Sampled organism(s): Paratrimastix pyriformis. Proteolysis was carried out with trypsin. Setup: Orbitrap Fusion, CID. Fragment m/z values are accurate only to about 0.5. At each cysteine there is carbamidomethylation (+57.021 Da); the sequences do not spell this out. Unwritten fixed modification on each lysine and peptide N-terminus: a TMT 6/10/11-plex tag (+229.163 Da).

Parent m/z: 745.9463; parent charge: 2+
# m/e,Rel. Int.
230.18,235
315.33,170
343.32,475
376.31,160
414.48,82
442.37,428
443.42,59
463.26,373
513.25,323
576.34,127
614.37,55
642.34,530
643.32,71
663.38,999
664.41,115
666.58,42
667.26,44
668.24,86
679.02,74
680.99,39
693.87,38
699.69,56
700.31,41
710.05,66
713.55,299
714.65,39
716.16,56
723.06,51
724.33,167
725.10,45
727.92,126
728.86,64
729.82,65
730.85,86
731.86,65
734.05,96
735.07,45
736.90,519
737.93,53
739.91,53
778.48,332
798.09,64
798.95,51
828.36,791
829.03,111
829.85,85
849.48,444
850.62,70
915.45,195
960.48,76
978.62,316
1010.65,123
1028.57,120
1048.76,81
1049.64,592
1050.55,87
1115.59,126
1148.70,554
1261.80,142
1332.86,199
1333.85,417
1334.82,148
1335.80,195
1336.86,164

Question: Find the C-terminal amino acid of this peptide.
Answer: That is lysine (K).

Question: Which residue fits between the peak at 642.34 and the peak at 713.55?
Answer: Gap: 71.21 | Match: alanine (A) | Residue mass: 71.04

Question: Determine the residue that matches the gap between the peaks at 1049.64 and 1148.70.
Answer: Observed difference: 99.06. Matching residue: valine (V). Residue mass: 99.07.

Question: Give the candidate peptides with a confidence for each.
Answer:
1. LVAEADSLSK (prob. 99%)

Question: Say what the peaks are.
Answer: 663.38 is y4; 828.36 is b6; 1049.64 is y8; 1148.70 is y9; 642.34 is b4; 736.90 is parent-H2O++; 343.32 is b1; 849.48 is y6; 442.37 is b2; 463.26 is y2; 778.48 is y5; 513.25 is b3; 978.62 is y7; 713.55 is b5; 915.45 is b7; 315.33 is a1; 376.31 is y1; 576.34 is y3; 1115.59 is b9; 1010.65 is b8-H2O; 1028.57 is b8; 664.41 is y4 13C; 1050.55 is y8 13C; 414.48 is a2; 960.48 is y7-H2O; 643.32 is b4 13C; 850.62 is y6 13C; 443.42 is b2 13C; 614.37 is a4; 714.65 is b5 13C

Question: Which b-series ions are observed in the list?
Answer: b1, b2, b3, b4, b5, b6, b7, b8 and b9.

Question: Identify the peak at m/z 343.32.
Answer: Identity of m/z 343.32: b1 - the first residue (L), charge 1+.

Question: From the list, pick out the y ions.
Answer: y1, y2, y3, y4, y5, y6, y7, y8 and y9.

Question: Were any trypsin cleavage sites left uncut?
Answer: No.